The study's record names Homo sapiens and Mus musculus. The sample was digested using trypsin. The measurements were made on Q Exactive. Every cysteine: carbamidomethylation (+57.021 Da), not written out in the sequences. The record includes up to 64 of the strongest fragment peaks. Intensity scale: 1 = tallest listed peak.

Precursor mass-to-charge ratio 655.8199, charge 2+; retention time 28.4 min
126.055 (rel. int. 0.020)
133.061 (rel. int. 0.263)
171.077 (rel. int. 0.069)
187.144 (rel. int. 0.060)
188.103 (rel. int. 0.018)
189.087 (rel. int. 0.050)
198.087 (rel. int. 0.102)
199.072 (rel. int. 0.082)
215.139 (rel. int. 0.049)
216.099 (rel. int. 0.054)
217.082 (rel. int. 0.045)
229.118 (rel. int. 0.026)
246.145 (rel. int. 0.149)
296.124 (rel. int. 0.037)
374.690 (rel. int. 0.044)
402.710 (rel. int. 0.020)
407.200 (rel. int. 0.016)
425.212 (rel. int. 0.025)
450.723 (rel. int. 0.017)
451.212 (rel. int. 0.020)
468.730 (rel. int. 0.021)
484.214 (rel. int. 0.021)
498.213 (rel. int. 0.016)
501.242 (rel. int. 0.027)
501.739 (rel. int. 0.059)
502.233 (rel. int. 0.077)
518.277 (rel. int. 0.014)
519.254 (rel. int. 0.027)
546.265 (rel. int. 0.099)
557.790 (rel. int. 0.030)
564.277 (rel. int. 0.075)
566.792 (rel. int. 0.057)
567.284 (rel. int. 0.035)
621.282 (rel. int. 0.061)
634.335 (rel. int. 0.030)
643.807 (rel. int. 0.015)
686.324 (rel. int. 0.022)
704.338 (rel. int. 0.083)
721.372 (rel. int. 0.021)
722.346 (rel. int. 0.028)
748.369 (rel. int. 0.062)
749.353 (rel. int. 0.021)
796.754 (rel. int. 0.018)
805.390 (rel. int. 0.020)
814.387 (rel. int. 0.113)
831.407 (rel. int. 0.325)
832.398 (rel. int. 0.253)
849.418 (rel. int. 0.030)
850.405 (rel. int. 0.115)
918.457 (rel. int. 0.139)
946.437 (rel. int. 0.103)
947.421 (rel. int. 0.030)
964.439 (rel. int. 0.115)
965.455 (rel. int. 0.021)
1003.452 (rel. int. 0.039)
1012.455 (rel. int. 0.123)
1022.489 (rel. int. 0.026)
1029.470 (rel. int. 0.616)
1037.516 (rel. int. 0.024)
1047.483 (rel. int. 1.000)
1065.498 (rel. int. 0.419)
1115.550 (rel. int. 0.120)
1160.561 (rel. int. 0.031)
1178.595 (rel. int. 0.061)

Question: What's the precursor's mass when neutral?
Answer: Neutral mass: 1309.625 Da; formula: (m/z − 1.00728) × 2.

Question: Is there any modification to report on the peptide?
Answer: No, nothing to report.

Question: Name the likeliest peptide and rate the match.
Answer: ESPLHGTQNTIN
Probability correct: 99%

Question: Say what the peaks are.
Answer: 1047.483 = b10-H2O; 1065.498 = b10; 133.061 = y1; 832.398 = b8-H2O; 246.145 = y2; 850.405 = b8; 946.437 = b9-H2O; 198.087 = NT-H2O internal; 546.265 = b5-H2O; 704.338 = b7-H2O; 199.072 = b2-H2O; 564.277 = b5; 187.144 = TI-CO internal; 216.099 = NT internal; 189.087 = a2; 215.139 = TI internal; 217.082 = b2; 296.124 = b3-H2O; 1160.561 = b11-H2O; 947.421 = b9-NH3; 634.335 = PLHGTQ internal; 722.346 = b7; 229.118 = y2-NH3; 188.103 = NT-CO internal

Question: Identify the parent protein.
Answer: Avidin (AVD, P02701, Gallus gallus), residues 70 to 81.